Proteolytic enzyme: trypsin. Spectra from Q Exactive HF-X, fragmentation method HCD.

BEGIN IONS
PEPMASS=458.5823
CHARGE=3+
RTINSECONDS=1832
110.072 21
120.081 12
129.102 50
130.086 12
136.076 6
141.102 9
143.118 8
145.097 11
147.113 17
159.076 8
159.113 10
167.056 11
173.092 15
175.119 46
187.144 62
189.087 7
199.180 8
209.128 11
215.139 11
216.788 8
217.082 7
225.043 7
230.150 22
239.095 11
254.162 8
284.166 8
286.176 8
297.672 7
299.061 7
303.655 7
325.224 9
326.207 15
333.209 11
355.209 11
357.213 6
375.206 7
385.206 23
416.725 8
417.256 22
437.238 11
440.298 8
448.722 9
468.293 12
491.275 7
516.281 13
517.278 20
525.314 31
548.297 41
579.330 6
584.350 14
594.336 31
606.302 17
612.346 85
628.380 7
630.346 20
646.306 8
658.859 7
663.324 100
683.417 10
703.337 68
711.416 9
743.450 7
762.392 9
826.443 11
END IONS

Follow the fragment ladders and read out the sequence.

The neutral mass calculated from the precursor m/z 458.5823 and charge 3+ is 1372.725 Da.

For the y series, read from the C-terminus and start from water plus a proton (19.018):
y1 175.119: +156.101 = R
y ion 417.256: +242.137 = a gap, perhaps E + L/I, or K + N
y ion 548.297: +131.041 = M
y ion 663.324: +115.027 = D
y ion 762.392: +99.068 = V
Remaining mass between the last y ion and MH+: 611.34 = a gap that this step does not resolve

Series: b; read from: N-terminus; start: a proton (1.007):
b2 254.162: +253.155 = a gap, perhaps P + R
b3 355.209: +101.047 = T
b4 468.293: +113.084 = L/I
b5 525.314: +57.021 = G
b6 612.346: +87.032 = S
b7 711.416: +99.070 = V
b8 826.443: +115.027 = D
Between the last b ion and the whole peptide (MH+ - H2O): 529.28 = a gap that this step does not resolve

Sequence with mass gaps: [253.155]TLGSVDM[242.137]R. I and L are not distinguished.

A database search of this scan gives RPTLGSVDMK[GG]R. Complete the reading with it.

The gap of 253.155 is RP, calculated 253.154.
The gap of 242.137 is K[GG], calculated 242.138.
Peptide mass: 1372.725 Da (calculated).

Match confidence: confident, 99%
Fragment assignments: 175.119: y1 | 417.256: y2 | 548.297: y3 | 663.324: y4 | 762.392: y5 | 254.162: b2 | 355.209: b3 | 468.293: b4 | 525.314: b5 | 612.346: b6 | 711.416: b7 | 826.443: b8 | 594.336: b6-H2O | 297.672: b6-H2O++ | 440.298: a4 | 584.350: a6 | 683.417: a7 | 357.213: internal-LGSV